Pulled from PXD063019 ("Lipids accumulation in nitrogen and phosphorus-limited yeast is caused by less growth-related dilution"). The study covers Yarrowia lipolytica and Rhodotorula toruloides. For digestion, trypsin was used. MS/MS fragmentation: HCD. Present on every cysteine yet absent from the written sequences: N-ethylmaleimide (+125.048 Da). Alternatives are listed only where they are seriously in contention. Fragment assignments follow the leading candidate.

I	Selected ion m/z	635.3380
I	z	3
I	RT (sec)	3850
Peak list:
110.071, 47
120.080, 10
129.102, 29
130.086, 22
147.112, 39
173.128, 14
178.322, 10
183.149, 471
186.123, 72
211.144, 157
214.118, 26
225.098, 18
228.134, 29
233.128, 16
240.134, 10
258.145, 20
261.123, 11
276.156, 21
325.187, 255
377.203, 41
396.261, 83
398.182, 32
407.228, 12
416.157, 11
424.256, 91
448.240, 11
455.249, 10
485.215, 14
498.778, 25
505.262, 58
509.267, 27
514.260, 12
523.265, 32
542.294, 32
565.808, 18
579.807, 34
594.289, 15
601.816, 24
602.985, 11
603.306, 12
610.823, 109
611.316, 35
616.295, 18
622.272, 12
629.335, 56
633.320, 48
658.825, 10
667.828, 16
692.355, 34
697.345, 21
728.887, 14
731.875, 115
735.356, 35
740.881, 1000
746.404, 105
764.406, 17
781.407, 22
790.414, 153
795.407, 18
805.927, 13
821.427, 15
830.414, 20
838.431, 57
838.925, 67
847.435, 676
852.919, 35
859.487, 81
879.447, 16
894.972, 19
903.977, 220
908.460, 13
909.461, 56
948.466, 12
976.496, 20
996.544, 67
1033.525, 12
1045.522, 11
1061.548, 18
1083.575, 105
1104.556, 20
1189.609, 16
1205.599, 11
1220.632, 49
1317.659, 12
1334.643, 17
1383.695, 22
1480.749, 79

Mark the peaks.
Imm-H = 110.071, y1-H2O = 129.102, y1-NH3 = 130.086, y1 = 147.112, a2 = 183.149, NV-CO internal = 186.123, b2 = 211.144, NV internal = 214.118, HS internal = 225.098, IN internal = 228.134, PY-CO internal = 233.128, y2-H2O = 258.145, PY internal = 261.123, y2 = 276.156, b3 = 325.187, y3 = 377.203, a4 = 396.261, PYH internal = 398.182, b4-NH3 = 407.228, b4 = 424.256, y4 = 448.240, PYHS internal = 485.215, y9++ = 498.778, y5 = 505.262, b9-H2O++ = 514.260, b9++ = 523.265, y10++ = 542.294, b10++ = 579.807, y11-H2O++ = 601.816, y16+++ = 602.985, y11++ = 610.823, y6-NH3 = 616.295, PYHSH internal = 622.272, parent-H2O+++ = 629.335, y6 = 633.320, y12++ = 692.355, b13++ = 728.887, y13-H2O++ = 731.875, PYHSHL internal = 735.356, y13++ = 740.881, y7 = 746.404, b14++ = 764.406, y14-H2O++ = 781.407, y14++ = 790.414, b15-H2O++ = 805.927, b7 = 821.427, y15-H2O++ = 838.431, y15-NH3++ = 838.925, y15++ = 847.435, y8 = 859.487, b16++ = 879.447, y16-H2O++ = 894.972, y16++ = 903.977, b8 = 908.460, y9 = 996.544, b9 = 1045.522, y10 = 1083.575, y11 = 1220.632, y12 = 1383.695, y13 = 1480.749

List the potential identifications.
{"PINVPYHSHLLQGATEK": "99%"}